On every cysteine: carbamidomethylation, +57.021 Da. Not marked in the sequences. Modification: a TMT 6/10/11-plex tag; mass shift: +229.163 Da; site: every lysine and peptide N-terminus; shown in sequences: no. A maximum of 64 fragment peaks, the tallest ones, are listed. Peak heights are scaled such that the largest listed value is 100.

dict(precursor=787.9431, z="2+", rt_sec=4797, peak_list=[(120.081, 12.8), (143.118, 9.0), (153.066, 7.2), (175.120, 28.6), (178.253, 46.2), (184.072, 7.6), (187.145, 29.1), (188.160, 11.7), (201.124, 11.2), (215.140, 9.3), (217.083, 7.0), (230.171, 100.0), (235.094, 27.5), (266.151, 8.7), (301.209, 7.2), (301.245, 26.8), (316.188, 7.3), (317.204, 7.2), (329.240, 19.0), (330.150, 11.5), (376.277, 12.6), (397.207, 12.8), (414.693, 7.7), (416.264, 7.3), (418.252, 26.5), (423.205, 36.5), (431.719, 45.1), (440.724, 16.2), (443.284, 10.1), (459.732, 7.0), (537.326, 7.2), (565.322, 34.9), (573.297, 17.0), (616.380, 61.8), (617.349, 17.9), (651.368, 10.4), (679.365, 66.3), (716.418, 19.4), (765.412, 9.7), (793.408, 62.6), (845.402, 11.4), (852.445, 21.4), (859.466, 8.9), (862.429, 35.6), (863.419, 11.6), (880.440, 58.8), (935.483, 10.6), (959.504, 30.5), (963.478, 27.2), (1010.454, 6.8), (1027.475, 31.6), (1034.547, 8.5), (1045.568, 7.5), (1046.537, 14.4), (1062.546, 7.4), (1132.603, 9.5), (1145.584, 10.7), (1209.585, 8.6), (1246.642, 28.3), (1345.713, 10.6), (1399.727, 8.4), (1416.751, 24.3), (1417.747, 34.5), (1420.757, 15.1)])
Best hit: VNSSVQDSLAGIR, firm, 99%
PTMs: only the fixed ones | Chemical formula: C63[13C]4H116N19[15N]O23 | Calculated mass: 1573.8627 Da | Mass error: +5.7 ppm | Bonds covered: 9 of 12 | Protein: ABC transporter related (Dhaf_2528, B8FUE1) | Position in protein: 197-209 | Protein's organism: Desulfitobacterium hafniense | Order taken from the database: Q6-D7, A10-I12
Peak labels: 175.120 (y1); 230.171 (cleaved tag); 301.245 (a1); 329.240 (b1); 416.264 (y4); 443.284 (b2); 616.380 (y6); 617.349 (b4); 716.418 (b5); 859.466 (y8); 959.504 (b7); 1045.568 (y10); 1046.537 (b8); 1132.603 (y11); 1246.642 (y12)

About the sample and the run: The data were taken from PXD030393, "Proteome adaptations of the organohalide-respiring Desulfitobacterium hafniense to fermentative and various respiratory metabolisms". Organism: Desulfitobacterium hafniense DCB-2. The sample: strain: DCB-2; material: cells; extract: OFF-Gel peptide fraction; fraction: 06. Peptides were generated by digestion with trypsin. Mass spectrometer Orbitrap Fusion Lumos, fragmentation HCD.